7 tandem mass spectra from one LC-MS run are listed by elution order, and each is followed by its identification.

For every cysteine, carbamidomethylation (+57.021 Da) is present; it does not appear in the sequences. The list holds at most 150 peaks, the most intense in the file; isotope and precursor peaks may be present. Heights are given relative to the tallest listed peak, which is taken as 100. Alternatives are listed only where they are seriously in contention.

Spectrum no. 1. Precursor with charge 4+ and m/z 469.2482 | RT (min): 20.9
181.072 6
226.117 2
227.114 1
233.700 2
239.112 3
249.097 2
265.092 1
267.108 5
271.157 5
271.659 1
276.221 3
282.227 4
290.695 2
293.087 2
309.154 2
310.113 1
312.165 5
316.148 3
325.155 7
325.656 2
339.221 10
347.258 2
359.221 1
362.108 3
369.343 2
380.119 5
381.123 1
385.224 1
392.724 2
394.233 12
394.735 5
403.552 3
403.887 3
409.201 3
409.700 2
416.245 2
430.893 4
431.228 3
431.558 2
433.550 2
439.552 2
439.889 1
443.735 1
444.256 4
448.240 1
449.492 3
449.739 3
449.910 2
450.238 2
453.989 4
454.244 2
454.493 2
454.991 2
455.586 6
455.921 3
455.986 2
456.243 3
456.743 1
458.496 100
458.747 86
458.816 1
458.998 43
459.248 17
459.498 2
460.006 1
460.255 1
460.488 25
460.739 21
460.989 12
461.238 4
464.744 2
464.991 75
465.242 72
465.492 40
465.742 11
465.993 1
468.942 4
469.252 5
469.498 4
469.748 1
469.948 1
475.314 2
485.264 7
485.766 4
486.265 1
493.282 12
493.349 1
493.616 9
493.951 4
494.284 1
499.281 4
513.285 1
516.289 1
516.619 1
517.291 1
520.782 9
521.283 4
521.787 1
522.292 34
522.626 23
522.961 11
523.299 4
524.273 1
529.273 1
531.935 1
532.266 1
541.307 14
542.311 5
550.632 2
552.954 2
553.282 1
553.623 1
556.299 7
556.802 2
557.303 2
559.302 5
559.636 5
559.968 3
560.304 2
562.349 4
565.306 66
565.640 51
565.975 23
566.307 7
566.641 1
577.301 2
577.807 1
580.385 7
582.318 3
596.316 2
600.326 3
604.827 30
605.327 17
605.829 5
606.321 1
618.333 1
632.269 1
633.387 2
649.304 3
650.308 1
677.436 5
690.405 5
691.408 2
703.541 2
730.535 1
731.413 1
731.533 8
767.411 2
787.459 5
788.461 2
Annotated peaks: 444.256: y4, 541.307: y5, 271.157: y5++, 392.724: y7++, 485.264: y9++, 520.782: y10++, 556.299: y11++, 604.827: y12++, 403.552: y12+++, 455.586: y13+++, 493.282: y14+++, 522.292: y15+++, 565.306: y16+++, 181.072: b1, 310.113: b2, 767.411: y7-NH3, 448.240: y8-NH3++, 596.316: y12-NH3++, 649.304: b5-NH3, 325.155: b5-NH3++, 409.201: b7-NH3++, 464.744: precursor-H2O++++, 464.991: precursor-NH3++++, 469.252: internal QSRP, 486.265: internal ESLR, 271.659: y5++ M+1, 325.656: b5-NH3++ M+1, 403.887: y12+++ M+1, 409.700: b7-NH3++ M+1, 455.921: y13+++ M+1, 465.242: precursor-NH3++++ M+1, 465.492: precursor-NH3++++ M+2, 465.742: precursor-NH3++++ M+3, 485.766: y9++ M+1, 493.616: y14+++ M+1, 493.951: y14+++ M+2, 494.284: y14+++ M+3, 521.283: y10++ M+1, 521.787: y10++ M+2, 522.626: y15+++ M+1, 522.961: y15+++ M+2, 523.299: y15+++ M+3, 542.311: y5 M+1, 556.802: y11++ M+1, 557.303: y11++ M+2, 565.640: y16+++ M+1, 565.975: y16+++ M+2, 566.307: y16+++ M+3, 605.327: y12++ M+1, 605.829: y12++ M+2, 650.308: b5-NH3 M+1
Top hit: [+43.0058]-HESLRPAAGQSRPPTAR
Assignment confidence: 99%
Intensity explained: 54%
Backbone bonds with an ion: 11 of 16
Protein: DCC-interacting protein 13-alpha (APPL1, Q9UKG1)
Location: 408-424
Precursor neutral mass: 1872.964 Da
Stretches of unproven order: G9-Q10, S11-R12, P14-R17

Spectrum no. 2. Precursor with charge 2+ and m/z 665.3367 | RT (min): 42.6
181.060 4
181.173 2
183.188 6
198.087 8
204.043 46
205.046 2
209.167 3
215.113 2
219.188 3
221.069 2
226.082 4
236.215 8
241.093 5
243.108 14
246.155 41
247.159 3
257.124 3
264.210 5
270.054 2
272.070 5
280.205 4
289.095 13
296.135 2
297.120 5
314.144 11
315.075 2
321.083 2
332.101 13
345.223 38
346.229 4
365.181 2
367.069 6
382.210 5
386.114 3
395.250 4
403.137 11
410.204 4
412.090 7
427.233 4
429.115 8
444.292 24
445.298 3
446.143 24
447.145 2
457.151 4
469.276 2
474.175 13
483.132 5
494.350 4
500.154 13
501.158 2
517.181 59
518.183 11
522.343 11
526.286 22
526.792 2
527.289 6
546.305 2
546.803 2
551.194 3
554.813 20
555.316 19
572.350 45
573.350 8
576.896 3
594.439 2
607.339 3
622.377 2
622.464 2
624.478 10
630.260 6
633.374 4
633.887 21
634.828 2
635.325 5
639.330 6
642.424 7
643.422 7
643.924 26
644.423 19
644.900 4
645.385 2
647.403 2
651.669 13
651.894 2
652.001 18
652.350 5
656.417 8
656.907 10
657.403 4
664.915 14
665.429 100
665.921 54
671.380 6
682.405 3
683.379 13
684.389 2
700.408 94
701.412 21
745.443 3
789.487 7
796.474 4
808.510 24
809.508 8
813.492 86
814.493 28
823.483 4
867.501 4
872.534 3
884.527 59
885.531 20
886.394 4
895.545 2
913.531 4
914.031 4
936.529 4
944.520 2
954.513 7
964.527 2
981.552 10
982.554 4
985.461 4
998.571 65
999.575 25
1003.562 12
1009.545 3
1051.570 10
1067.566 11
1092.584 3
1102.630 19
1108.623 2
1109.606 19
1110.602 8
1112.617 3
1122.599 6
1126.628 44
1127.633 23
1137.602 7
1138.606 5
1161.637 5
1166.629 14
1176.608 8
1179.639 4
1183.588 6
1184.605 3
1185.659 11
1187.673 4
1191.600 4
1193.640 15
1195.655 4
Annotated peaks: 246.155: y2, 345.223: y3, 444.292: y4, 572.350: y5, 700.408: y6, 813.492: y7, 884.527: y8, 998.571: y9, 1126.628: y10, 204.043: b1, 332.101: b2, 446.143: b3, 517.181: b4, 630.260: b5, 683.379: y6-NH3, 867.501: y8-NH3, 981.552: y9-NH3, 1109.606: y10-NH3, 315.075: b2-NH3, 429.115: b3-NH3, 500.154: b4-NH3, 215.113: internal QN-CO, 243.108: internal QN, 257.124: internal QQ, 314.144: internal QNA, 469.276: internal LQQV, 205.046: b1 M+1, 247.159: y2 M+1, 346.229: y3 M+1, 445.298: y4 M+1, 447.145: b3 M+1, 501.158: b4-NH3 M+1, 518.183: b4 M+1, 573.350: y5 M+1, 701.412: y6 M+1, 814.493: y7 M+1, 885.531: y8 M+1, 982.554: y9-NH3 M+1, 999.575: y9 M+1, 1110.602: y10-NH3 M+1, 1127.633: y10 M+1
Top hit: [+43.0058]-CQNALQQVVAR
Assignment confidence: 99%
Intensity explained: 52%
Backbone bonds with an ion: 9 of 10
Protein: Glutamine--fructose-6-phosphate aminotransferase [isomerizing] 1 (GFPT1, Q06210)
Location: 620-630
Precursor neutral mass: 1328.659 Da
Stretches of unproven order: A10-R11

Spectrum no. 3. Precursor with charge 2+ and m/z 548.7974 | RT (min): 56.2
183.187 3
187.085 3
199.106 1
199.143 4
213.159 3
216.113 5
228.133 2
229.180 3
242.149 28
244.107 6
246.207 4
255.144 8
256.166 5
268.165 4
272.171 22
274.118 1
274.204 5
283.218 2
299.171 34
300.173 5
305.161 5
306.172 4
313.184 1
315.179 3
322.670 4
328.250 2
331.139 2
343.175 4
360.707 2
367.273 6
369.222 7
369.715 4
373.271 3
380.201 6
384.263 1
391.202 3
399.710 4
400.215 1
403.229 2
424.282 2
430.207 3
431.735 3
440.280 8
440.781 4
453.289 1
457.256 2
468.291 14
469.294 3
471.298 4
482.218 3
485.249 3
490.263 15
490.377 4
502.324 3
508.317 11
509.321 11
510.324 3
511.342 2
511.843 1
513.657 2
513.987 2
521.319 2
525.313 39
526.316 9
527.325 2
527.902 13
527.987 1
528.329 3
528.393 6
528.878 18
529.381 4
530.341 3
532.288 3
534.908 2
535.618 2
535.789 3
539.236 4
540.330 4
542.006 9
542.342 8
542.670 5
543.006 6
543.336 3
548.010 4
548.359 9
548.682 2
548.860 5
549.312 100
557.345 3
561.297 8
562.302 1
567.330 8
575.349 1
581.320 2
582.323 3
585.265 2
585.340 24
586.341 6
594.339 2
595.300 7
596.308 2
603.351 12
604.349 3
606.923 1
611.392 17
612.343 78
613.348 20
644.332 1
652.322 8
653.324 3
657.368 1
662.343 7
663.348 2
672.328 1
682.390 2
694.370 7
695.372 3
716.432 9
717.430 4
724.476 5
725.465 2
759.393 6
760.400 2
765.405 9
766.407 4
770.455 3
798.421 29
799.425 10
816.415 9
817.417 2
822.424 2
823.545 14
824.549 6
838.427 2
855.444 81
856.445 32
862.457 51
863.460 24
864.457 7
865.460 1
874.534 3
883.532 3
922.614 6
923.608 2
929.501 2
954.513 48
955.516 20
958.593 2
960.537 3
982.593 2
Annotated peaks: 272.171: y2, 468.291: y4, 525.313: y5, 612.343: y6, 798.421: y7, 855.444: y8, 954.513: y9, 242.149: b2, 299.171: b3, 485.249: b4, 255.144: y2-NH3, 594.339: y6-H2O, 391.202: y7-NH3++, 457.256: a4, 216.113: internal GW-CO, 244.107: internal GW, 274.118: internal WS, 331.139: internal GWS, 343.175: internal VGW, 430.207: internal VGWS, 300.173: b3 M+1, 469.294: y4 M+1, 526.316: y5 M+1, 613.348: y6 M+1, 799.425: y7 M+1, 856.445: y8 M+1, 955.516: y9 M+1
Top hit: [+43.0058]-VVGWSGPVPR
Assignment confidence: 99%
Intensity explained: 41%
Backbone bonds with an ion: 7 of 9
Protein: Host cell factor 1 (HCFC1, P51610)
Location: 22-31
Precursor neutral mass: 1095.580 Da
Stretches of unproven order: P7-V8, P9-R10

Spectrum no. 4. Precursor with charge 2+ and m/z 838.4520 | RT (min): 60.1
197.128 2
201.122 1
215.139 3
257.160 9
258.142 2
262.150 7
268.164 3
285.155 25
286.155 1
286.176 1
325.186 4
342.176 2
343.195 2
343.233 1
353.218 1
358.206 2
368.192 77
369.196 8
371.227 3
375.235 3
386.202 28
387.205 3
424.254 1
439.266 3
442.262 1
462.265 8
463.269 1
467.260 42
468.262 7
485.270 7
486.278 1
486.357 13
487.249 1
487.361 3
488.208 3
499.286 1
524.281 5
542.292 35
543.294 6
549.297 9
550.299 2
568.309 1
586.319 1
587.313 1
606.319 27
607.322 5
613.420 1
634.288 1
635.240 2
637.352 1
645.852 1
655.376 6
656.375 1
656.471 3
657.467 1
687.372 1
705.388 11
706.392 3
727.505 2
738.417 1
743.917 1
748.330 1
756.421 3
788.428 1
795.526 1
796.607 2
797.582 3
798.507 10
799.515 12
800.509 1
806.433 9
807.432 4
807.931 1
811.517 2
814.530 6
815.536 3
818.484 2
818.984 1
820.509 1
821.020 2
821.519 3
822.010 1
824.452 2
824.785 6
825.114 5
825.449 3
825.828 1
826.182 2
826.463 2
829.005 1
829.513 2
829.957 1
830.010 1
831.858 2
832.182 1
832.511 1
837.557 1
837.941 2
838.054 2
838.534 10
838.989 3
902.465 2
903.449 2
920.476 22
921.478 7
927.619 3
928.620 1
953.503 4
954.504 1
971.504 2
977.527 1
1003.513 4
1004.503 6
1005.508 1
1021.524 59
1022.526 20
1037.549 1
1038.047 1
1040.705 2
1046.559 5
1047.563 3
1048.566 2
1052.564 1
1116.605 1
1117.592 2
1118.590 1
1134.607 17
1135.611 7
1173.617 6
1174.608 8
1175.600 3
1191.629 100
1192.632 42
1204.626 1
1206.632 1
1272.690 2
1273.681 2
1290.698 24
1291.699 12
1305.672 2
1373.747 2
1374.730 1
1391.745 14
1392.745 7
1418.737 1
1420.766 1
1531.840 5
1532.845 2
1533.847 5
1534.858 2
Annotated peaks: 262.150: y2, 375.235: y3, 462.265: y4, 549.297: y5, 606.319: y6, 705.388: y7, 806.433: y8, 920.476: y9, 1021.524: y10, 1134.607: y11, 1191.629: y12, 1290.698: y13, 645.852: y13++, 1391.745: y14, 788.428: y16++, 285.155: b3, 386.202: b4, 485.270: b5, 542.292: b6, 655.376: b7, 756.421: b8, 971.504: b10, 358.206: y3-NH3, 687.372: y7-H2O, 902.465: y9-H2O, 903.449: y9-NH3, 1003.513: y10-H2O, 1004.503: y10-NH3, 1116.605: y11-H2O, 1173.617: y12-H2O, 1174.608: y12-NH3, 587.313: y12-H2O++, 1272.690: y13-H2O, 1273.681: y13-NH3, 743.917: y15-H2O++, 368.192: b4-H2O, 467.260: b5-H2O, 524.281: b6-H2O, 738.417: b8-H2O, 953.503: b10-H2O, 1052.564: b11-H2O, 257.160: a3, 197.128: internal LT-H2O, 201.122: internal TV, 215.139: internal LT, 258.142: internal TVG, 268.164: internal ALT-H2O, 286.176: internal ALT, 371.227: internal LTVG, 286.155: b3 M+1, 369.196: b4-H2O M+1, 387.205: b4 M+1, 463.269: y4 M+1, 468.262: b5-H2O M+1, 486.278: b5 M+1, 543.294: b6 M+1, 550.299: y5 M+1, 607.322: y6 M+1, 656.375: b7 M+1, 706.392: y7 M+1, 807.432: y8 M+1, 921.478: y9 M+1, 954.504: b10-H2O M+1, 1005.508: y10-NH3 M+1, 1022.526: y10 M+1, 1135.611: y11 M+1, 1192.632: y12 M+1, 1291.699: y13 M+1, 1392.745: y14 M+1
Top hit: [+43.0058]-GALTVGITNTVGSSISR
Assignment confidence: 99%
Intensity explained: 79%
Backbone bonds with an ion: 14 of 16
Protein: Glutamine--fructose-6-phosphate aminotransferase [isomerizing] 1 (GFPT1, Q06210)
Location: 458-474
Precursor neutral mass: 1674.889 Da
Stretches of unproven order: A2-L3, S16-R17

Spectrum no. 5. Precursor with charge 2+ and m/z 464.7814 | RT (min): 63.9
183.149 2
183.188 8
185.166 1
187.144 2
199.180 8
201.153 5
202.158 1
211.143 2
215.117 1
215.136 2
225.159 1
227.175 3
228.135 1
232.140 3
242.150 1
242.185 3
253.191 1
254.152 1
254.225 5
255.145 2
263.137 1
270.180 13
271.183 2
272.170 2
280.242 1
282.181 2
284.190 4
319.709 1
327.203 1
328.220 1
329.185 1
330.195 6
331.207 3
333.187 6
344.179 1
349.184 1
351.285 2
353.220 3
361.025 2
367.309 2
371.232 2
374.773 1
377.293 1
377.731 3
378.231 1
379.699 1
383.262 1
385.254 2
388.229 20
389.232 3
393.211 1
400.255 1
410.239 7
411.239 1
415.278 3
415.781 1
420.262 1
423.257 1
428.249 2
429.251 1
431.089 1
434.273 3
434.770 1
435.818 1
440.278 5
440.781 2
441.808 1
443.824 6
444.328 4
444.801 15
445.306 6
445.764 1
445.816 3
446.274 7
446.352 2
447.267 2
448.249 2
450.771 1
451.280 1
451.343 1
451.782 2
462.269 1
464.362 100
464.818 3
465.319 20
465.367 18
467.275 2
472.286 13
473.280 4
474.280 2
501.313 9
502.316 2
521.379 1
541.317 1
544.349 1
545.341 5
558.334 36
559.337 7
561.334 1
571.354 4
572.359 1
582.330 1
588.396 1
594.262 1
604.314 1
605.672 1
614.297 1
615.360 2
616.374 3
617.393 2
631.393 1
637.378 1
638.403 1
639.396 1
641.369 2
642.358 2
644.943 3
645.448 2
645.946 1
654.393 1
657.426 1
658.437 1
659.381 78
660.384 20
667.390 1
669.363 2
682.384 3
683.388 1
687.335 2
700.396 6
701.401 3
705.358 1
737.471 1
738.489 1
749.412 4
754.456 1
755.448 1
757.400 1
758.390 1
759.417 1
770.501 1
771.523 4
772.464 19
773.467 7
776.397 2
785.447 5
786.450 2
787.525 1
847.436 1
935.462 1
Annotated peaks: 232.140: y2, 331.207: y3, 388.229: y4, 501.313: y5, 558.334: y6, 659.381: y7, 330.195: y7++, 772.464: y8, 270.180: b2, 371.232: b3, 428.249: b4, 641.369: y7-H2O, 642.358: y7-NH3, 377.731: y8-H2O++, 353.220: b3-H2O, 410.239: b4-H2O, 242.185: a2, 400.255: a4, 187.144: internal IT-CO, 215.136: internal IT, 228.135: internal GLG, 327.203: internal GLGV, 271.183: b2 M+1, 378.231: y8-H2O++ M+1, 389.232: y4 M+1, 411.239: b4-H2O M+1, 429.251: b4 M+1, 502.316: y5 M+1, 559.337: y6 M+1, 660.384: y7 M+1, 773.467: y8 M+1
Top hit: [+43.0058]-LITGLGVGR
Assignment confidence: 99%
Intensity explained: 39%
Backbone bonds with an ion: 7 of 8
Protein: Myb-binding protein 1A (MYBBP1A, Q9BQG0)
Location: 77-85
Precursor neutral mass: 927.548 Da
Stretches of unproven order: G8-R9

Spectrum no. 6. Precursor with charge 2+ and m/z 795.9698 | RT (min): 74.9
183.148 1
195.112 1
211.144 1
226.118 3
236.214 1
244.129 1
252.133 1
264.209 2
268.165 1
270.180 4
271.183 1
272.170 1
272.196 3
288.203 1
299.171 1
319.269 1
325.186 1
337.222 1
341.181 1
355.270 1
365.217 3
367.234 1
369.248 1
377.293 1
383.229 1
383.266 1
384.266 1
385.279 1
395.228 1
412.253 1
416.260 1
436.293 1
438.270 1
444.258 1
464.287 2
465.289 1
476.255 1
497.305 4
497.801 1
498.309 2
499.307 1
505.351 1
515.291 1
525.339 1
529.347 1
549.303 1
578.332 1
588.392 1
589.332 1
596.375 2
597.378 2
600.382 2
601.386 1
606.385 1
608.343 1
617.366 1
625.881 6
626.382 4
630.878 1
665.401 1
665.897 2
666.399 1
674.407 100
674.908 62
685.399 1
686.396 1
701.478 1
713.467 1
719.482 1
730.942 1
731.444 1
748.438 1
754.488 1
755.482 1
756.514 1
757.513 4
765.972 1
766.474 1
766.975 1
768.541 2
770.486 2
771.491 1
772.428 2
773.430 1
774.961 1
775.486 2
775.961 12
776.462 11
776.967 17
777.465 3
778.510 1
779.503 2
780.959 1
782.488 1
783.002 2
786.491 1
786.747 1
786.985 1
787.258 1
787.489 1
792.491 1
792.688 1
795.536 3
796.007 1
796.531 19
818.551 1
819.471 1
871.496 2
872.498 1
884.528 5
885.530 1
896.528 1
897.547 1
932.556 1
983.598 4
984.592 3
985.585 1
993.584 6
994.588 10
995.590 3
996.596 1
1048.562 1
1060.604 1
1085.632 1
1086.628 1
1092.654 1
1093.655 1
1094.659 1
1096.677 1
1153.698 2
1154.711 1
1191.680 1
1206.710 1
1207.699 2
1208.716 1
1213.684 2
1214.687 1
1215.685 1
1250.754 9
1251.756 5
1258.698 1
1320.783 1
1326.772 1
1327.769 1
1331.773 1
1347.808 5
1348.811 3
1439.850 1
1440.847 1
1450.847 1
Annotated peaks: 288.203: y2, 416.260: y3, 529.347: y4, 600.382: y5, 713.467: y6, 770.486: y7, 884.528: y8, 983.598: y9, 1096.677: y10, 1153.698: y11, 1250.754: y12, 625.881: y12++, 1347.808: y13, 674.407: y13++, 730.942: y14++, 244.129: b2, 341.181: b3, 608.343: b6, 617.366: y12-NH3++, 665.897: y13-NH3++, 226.118: b2-H2O, 183.148: internal IP-CO, 195.112: internal PP, 211.144: internal IP, 252.133: internal PPG, 268.165: internal PGL, 270.180: internal GLV, 365.217: internal IPPG, 367.234: internal PGLV, 464.287: internal PPGLV, 578.332: internal PPGLVN, 271.183: internal GLV M+1, 465.289: internal PPGLV M+1, 601.386: y5 M+1, 626.382: y12++ M+1, 666.399: y13-NH3++ M+1, 674.908: y13++ M+1, 731.444: y14++ M+1, 771.491: y7 M+1, 885.530: y8 M+1, 984.592: y9 M+1, 1154.711: y11 M+1, 1251.756: y12 M+1, 1348.811: y13 M+1
Top hit: [+43.0058]-SIPPGLVNGLALQLR
Assignment confidence: 99%
Intensity explained: 59%
Backbone bonds with an ion: 13 of 14
Protein: BH3-interacting domain death agonist (BID, P55957)
Location: 100-114
Precursor neutral mass: 1589.925 Da
Stretches of unproven order: L14-R15

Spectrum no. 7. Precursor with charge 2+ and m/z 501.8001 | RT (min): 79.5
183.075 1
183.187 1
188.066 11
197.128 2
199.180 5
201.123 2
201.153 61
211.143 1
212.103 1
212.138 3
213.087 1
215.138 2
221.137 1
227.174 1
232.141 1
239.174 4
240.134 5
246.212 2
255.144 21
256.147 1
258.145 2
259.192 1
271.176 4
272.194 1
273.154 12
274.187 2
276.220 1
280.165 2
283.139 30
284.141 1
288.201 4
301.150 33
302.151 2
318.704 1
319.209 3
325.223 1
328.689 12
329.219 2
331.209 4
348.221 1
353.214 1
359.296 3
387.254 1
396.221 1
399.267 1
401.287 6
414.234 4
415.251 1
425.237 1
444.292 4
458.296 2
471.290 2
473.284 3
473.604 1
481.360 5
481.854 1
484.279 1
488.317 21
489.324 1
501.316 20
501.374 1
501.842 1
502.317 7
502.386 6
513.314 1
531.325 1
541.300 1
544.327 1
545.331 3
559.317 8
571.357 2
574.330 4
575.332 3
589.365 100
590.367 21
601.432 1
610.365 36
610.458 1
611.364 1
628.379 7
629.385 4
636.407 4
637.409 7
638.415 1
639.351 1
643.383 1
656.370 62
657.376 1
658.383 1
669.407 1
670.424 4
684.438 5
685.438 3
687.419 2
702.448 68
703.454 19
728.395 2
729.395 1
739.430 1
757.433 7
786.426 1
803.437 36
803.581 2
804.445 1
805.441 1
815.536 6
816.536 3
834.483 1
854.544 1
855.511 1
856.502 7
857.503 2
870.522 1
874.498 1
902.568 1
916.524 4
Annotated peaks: 288.201: y2, 401.287: y3, 488.317: y4, 589.365: y5, 702.448: y6, 815.536: y7, 902.568: y8, 188.066: b2, 301.150: b3, 414.234: b4, 271.176: y2-NH3, 471.290: y4-NH3, 571.357: y5-H2O, 684.438: y6-H2O, 399.267: y7-H2O++, 283.139: b3-H2O, 396.221: b4-H2O, 273.154: a3, 197.128: internal IT-H2O, 199.180: internal LI-CO, 201.123: internal SL, 215.138: internal IT, 227.174: internal LI, 415.251: internal SLIT, 284.141: b3-H2O M+1, 302.151: b3 M+1, 489.324: y4 M+1, 590.367: y5 M+1, 685.438: y6-H2O M+1, 703.454: y6 M+1, 816.536: y7 M+1
Top hit: [+43.0058]-GSLITSLLR
Assignment confidence: 99%
Intensity explained: 47%
Backbone bonds with an ion: 7 of 8
Protein: Quinone oxidoreductase PIG3 (TP53I3, Q53FA7)
Location: 259-267
Precursor neutral mass: 1001.586 Da
Stretches of unproven order: L8-R9

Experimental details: This sample is of Homo sapiens origin. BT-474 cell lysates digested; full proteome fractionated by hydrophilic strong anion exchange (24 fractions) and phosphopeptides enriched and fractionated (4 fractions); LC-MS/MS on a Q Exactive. Sample details: strain: BT-474; material: cultured breast cancer cells; extract: full proteome, hydrophilic strong anion exchange fractionation; fraction: 1. Protease for the digest: trypsin. Fragmentation | HCD.